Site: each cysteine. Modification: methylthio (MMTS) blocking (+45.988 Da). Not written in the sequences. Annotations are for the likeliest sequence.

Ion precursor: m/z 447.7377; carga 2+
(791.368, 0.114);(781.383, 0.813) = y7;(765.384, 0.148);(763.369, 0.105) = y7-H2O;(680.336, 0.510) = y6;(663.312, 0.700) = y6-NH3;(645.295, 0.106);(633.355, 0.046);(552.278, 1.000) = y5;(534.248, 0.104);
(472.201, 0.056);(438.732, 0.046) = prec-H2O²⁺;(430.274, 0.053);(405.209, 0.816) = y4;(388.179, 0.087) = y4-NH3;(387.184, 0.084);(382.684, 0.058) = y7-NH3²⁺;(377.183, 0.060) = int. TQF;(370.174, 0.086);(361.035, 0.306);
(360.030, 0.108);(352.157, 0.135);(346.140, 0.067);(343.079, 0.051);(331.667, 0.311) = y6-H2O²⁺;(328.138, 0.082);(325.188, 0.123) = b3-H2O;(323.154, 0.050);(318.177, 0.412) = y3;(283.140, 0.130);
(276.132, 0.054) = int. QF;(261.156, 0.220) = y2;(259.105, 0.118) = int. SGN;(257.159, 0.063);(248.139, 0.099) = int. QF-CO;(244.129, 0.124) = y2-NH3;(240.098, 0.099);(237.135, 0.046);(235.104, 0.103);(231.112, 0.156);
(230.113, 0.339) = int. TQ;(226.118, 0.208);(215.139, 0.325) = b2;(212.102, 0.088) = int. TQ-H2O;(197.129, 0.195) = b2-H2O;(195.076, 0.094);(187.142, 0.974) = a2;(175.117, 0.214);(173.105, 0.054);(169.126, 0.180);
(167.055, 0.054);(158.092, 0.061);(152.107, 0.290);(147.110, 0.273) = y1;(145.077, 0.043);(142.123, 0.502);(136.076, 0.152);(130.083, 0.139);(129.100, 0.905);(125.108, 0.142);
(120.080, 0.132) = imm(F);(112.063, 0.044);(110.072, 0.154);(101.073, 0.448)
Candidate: LTQFSGNK 99%
Formula: C39H63N11O13 | Theoretical neutral mass: 893.4607 Da | Precursor error: +0.2 ppm | Intensity explained: 58% | Cleavages seen: 7 of 7 | Precursor neutral mass: 893.461 Da | Residues whose order the peaks leave open: none

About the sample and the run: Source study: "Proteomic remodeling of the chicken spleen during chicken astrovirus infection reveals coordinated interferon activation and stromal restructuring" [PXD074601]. The sample was taken from Gallus gallus. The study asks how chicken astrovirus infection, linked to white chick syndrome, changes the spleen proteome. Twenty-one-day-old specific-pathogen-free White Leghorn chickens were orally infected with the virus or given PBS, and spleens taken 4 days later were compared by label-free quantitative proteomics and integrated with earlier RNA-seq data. Sample details: strain: specific-pathogen-free White Leghorn; material: spleen; time: 4 days post-infection. Peptides were produced with trypsin as the protease. Source instrument: Q Exactive.